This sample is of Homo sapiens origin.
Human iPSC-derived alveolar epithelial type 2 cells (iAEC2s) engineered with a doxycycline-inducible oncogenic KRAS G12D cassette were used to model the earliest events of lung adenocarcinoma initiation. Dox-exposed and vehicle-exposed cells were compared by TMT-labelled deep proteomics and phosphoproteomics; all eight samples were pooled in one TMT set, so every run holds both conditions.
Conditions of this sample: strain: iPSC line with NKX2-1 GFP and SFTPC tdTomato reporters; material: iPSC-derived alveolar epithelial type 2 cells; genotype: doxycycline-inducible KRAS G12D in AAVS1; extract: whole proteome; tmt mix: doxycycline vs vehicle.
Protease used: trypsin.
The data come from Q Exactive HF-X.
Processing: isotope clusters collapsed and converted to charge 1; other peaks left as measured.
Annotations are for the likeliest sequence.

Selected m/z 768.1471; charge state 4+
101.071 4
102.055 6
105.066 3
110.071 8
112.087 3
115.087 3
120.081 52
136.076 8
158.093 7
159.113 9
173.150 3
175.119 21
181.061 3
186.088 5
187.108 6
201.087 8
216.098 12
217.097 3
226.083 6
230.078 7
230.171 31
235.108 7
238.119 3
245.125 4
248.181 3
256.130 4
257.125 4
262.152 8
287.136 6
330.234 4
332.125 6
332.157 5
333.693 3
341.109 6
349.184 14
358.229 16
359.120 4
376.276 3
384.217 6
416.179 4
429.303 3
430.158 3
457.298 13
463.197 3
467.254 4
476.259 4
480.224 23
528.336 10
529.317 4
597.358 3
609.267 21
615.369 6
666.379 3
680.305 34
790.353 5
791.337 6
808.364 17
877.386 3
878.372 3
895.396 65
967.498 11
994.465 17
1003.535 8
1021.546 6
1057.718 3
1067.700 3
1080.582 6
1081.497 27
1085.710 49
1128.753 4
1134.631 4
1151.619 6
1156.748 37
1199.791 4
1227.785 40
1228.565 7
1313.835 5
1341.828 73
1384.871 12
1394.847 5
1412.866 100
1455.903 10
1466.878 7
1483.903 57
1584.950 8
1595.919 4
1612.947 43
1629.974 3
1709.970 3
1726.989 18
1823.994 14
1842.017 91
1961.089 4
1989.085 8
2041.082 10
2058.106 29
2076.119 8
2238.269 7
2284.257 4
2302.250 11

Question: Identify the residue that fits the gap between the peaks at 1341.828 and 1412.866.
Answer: Gap of 71.038 observed, consistent with residue mass 71.037 for alanine (A).

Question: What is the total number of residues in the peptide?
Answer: It contains 25 residues.

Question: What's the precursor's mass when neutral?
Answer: A neutral mass of 3068.559 Da follows from (m/z − 1.00728) × 4.

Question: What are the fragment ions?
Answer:
imm. Q	101.071
imm. E	102.055
imm. R-NH3	112.087
imm. F	120.081
y1-NH3	158.093
int. SV-CO	159.113
y1	175.119
int. AN	186.088
int. SV	187.108
int. AE	201.087
int. SQ	216.098
int. FS-H2O	217.097
int. ND	230.078
intact tag	230.171
int. FS	235.108
y2-NH3	245.125
int. AAN	257.125
y2	262.152
int. SQA	287.136
a1	330.234
y3-NH3	332.157
int. END-H2O	341.109
y3	349.184
b1	358.229
int. END	359.120
int. SQAE	416.179
a2	429.303
int. AEND	430.158
b2	457.298
y4-NH3	463.197
y4	480.224
b3	528.336
b4-H2O	597.358
y5	609.267
b4	615.369
y6	680.305
y7-H2O	790.353
y7-NH3	791.337
y7	808.364
y8-H2O	877.386
y8-NH3	878.372
y8	895.396
y9	994.465
a6	1057.718
b6-H2O	1067.700
y10	1081.497
b6	1085.710
a7	1128.753
b7	1156.748
a8	1199.791
b8	1227.785
y11	1228.565
a9	1313.835
b9	1341.828
a10	1384.871
b10-H2O	1394.847
b10	1412.866
a11	1455.903
b11-NH3	1466.878
b11	1483.903
a12	1584.950
b12-NH3	1595.919
b12	1612.947
b13-NH3	1709.970
b13	1726.989
b14-H2O	1823.994
b14	1842.017
a15	1961.089
b15	1989.085
b16-H2O	2058.106
b16	2076.119

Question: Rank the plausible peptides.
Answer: (+229.16)-QVASLK(+229.16)AANAAENDFSVSQAEMSSR - almost certain

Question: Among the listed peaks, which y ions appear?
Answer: y1, y2, y3, y4, y5, y6, y7, y8, y9, y10 and y11.

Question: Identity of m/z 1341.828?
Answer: Assignment for m/z 1341.828: b9, i.e. the first 9 residues (QVASLKAAN), charge 1+.

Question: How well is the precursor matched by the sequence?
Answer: Since the calculated m/z is 768.1473, the error works out to -0.3 ppm.

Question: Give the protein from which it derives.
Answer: ATP-binding cassette sub-family F member 1 (ABCF1, Q8NE71), residues 270 to 294.